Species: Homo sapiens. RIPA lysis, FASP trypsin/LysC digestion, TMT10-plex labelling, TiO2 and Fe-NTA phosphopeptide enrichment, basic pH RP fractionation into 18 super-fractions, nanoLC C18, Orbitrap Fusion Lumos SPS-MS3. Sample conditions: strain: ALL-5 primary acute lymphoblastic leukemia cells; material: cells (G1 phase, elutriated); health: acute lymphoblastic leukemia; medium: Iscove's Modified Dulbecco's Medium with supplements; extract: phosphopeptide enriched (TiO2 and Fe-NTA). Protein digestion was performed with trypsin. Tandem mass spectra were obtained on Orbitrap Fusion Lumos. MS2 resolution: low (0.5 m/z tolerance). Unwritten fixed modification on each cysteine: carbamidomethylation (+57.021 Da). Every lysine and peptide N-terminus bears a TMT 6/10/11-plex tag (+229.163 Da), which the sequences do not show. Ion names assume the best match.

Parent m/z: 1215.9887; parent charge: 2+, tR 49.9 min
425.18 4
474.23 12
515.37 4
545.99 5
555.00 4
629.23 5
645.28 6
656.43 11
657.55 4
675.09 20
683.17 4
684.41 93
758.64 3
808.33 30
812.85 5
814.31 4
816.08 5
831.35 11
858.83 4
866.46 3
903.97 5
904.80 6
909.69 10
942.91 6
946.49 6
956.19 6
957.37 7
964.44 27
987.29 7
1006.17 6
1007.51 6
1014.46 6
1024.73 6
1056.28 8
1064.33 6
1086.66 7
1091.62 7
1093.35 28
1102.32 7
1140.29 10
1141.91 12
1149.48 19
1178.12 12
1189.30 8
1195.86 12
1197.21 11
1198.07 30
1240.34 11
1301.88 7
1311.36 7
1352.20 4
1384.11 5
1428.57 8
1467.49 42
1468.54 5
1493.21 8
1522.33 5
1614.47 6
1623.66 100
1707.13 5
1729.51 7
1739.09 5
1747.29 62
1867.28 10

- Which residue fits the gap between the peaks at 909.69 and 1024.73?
  gap=115.04; residue=aspartate (D); residue mass=115.03

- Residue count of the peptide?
  Its length is 18 residues.

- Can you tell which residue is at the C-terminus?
  Aspartate, i.e. D.

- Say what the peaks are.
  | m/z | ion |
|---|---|
| 808.33 | y6 |
| 964.44 | y8 |
| 1093.35 | y9 |
| 1240.34 | y10 |
| 1522.33 | y12 |
| 1747.29 | y14 |
| 474.23 | b2 |
| 684.41 | b4 |
| 909.69 | b6 |
| 1024.73 | b7 |
| 1467.49 | b10 |
| 1623.66 | b12 |
| 675.09 | y5-H2O |
| 1729.51 | y14-H2O |
| 1007.51 | b7-NH3 |
| 656.43 | a4 |
| 1468.54 | b10 M+1 |

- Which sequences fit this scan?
  EDPLPQDS(+79.97)FEGVDEDEWD (99%)

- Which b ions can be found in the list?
  b2, b4, b6, b7, b10 and b12.

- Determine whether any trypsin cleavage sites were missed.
  It has none.

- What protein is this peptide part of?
  Coronin-7 (CORO7, P57737), residues 908 to 925.

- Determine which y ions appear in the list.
  y6, y8, y9, y10, y12 and y14.